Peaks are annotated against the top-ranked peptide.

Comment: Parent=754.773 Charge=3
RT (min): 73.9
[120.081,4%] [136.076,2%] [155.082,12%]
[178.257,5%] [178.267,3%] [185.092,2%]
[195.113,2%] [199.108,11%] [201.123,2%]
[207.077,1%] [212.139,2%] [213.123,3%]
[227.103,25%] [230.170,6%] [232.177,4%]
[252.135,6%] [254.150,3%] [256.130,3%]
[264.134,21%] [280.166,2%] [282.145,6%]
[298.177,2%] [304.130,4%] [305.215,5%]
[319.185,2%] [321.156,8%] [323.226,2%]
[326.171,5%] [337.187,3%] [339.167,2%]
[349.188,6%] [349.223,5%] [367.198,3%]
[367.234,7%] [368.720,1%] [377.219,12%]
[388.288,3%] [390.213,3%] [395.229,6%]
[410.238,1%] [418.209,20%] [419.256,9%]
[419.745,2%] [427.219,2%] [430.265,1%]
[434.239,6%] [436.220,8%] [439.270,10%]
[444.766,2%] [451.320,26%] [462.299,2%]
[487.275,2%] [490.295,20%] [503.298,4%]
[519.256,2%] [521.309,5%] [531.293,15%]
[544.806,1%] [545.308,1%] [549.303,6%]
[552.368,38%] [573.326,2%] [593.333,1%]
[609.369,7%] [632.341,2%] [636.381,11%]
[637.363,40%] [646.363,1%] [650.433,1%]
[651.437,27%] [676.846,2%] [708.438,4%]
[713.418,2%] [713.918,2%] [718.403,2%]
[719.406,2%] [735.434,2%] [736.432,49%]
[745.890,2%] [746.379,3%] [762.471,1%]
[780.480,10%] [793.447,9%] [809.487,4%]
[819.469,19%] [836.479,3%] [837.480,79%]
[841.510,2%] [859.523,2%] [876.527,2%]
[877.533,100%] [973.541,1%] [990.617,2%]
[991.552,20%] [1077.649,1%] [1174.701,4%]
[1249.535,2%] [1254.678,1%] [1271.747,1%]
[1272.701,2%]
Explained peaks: {"F immonium": 120.081, "PG internal": 155.082, "PS internal": 185.092, "PP internal": 195.113, "TP internal": 199.108, "VT internal": 201.123, "PE internal": 227.103, "PGP internal": 252.135, "TPG internal": 256.130, "PPS-H2O internal": 264.134, "VTP-H2O internal": 280.166, "PPS internal": 282.145, "VTP internal": 298.177, "whole tag": 305.215, "PEV internal": 326.171, "GPPS internal": 339.167, "PGPP internal": 349.188, "PPSI internal": 395.229, "b1": 419.256, "SIPE internal": 427.219, "y5-H2O++": 430.265, "PGPPS internal": 436.220, "y5++": 439.270, "y1": 451.320, "a2": 462.299, "b2": 490.295, "PGPPSI internal": 549.303, "y2": 552.368, "a3": 609.369, "y9++": 636.381, "b3": 637.363, "y3": 651.437, "a4": 708.438, "y11++": 713.418, "y11++ isotope": 713.918, "b4-NH3": 719.406, "b4": 736.432, "y4-H2O": 762.471, "y4": 780.480, "a5": 809.487, "b5-H2O": 819.469, "b5": 837.480, "y5-H2O": 859.523, "y5": 877.533, "b7-H2O": 973.541, "y6": 990.617, "b7": 991.552, "y7": 1077.649, "y8": 1174.701, "b10-H2O": 1254.678, "y9": 1271.747, "b10": 1272.701}
Possible peptides:
#1 (tmtpro)-NAFVTPGPPSIPEVTK(tmtpro), 99%
PTMs: a TMTpro tag on the N-terminus and a TMTpro tag on K16
Theoretical neutral mass: 2261.2917 Da
Organism: Mus musculus
Neutral mass: 2261.297 Da
Stretches of unproven order: P6-G7

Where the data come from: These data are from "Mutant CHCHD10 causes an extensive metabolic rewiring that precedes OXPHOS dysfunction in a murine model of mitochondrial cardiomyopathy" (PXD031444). The sample was sourced from Mus musculus. Experimental condition: material: heart. Digestion enzyme: trypsin. MS2 spectra: HCD, acquired on Orbitrap Fusion Lumos.